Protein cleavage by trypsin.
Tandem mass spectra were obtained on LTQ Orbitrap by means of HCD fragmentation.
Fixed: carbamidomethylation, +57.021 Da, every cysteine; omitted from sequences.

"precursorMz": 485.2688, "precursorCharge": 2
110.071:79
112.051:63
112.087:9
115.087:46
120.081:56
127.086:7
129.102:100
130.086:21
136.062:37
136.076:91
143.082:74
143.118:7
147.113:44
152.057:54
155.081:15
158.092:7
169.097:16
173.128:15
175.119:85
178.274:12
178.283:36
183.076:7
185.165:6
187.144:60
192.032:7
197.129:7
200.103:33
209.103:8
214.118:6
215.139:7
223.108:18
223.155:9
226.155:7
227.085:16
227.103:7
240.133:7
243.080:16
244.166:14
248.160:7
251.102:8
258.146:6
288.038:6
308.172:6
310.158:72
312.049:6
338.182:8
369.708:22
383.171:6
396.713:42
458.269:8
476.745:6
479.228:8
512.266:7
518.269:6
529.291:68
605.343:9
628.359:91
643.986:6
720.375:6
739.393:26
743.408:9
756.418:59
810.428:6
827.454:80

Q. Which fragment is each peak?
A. y1 175.119, y2 529.291, y3 628.359, y4 756.418, y5 827.454, b2 143.082, b3 214.118, y1-NH3 158.092, y2-NH3 512.266, y4-NH3 739.393, y5-NH3 810.428, a2 115.087, immonium R-NH3 112.087

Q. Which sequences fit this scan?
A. AAAQVK[+226.0776]R, probability 90%